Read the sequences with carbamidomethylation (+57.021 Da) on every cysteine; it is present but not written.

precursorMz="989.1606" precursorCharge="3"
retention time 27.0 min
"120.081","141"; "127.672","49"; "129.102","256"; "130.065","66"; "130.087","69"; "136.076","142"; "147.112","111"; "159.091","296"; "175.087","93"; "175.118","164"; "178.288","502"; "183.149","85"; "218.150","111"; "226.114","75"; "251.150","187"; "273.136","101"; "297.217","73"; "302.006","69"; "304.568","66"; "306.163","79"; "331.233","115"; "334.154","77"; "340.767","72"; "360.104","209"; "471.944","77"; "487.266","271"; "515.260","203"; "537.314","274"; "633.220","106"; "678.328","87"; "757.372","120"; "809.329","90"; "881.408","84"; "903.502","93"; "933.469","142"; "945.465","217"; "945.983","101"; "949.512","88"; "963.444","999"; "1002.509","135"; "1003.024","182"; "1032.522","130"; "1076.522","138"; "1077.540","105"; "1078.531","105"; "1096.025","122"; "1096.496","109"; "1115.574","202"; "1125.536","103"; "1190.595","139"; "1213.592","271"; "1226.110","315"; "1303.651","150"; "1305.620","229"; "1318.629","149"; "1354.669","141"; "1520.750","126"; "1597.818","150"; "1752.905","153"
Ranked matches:
1) LTYHPGPLTSEGTWVIHLPMSSDDIAK	0.90
Modified residues: none | Bonds covered: 8 of 26
Fragment matches: 963.444 is y9, 1226.110 is y23++, 159.091 is Imm-W, 1213.592 is y11, 487.266 is a4, 129.102 is y1-H2O, 945.465 is b17++, 515.260 is b4, 1752.905 is b16, 136.076 is Imm-Y, 1354.669 is b13, 1076.522 is y10, 331.233 is y3, 147.112 is y1, 218.150 is y2, 633.220 is internal PMSSDD, 130.087 is y1-NH3

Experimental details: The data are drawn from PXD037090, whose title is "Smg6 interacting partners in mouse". Species: Mus musculus. Sample conditions: material: chromatoid body from testis; genotype: Smg6 germ-cell conditional knockout (Ngn3-Cre); extract: DDX4 immunoprecipitation (chromatoid body isolation). Enzyme: trypsin. MS/MS on LTQ Orbitrap Elite, fragmentation by HCD.